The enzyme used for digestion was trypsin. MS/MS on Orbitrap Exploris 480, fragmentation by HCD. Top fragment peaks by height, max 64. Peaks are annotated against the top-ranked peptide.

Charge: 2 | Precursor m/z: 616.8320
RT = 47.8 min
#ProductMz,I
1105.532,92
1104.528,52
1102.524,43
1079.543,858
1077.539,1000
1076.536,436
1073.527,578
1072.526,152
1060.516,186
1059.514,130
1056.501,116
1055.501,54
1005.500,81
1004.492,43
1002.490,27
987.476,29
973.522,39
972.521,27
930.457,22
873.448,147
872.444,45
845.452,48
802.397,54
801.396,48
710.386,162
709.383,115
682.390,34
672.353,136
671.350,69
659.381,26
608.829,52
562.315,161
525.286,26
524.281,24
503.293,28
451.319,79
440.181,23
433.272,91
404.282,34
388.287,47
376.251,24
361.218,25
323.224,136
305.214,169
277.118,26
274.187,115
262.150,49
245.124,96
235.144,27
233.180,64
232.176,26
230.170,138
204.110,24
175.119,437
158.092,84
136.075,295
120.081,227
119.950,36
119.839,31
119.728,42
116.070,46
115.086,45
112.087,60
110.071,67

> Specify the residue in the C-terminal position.
The residue is arginine (R).

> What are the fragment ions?
175.119 [y1], 136.075 [imm. Y], 120.081 [imm. F], 305.214 [cleaved tag], 562.315 [b2], 709.383 [b3], 245.124 [y2-NH3], 433.272 [b1], 158.092 [y1-NH3], 671.350 [y5], 112.087 [imm. R-NH3], 262.150 [y2], 872.444 [b4], 361.218 [y3], 524.281 [y4], 440.181 [int EFY]

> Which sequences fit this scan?
- (tmtpro)-QEFYVSR	confident, 99%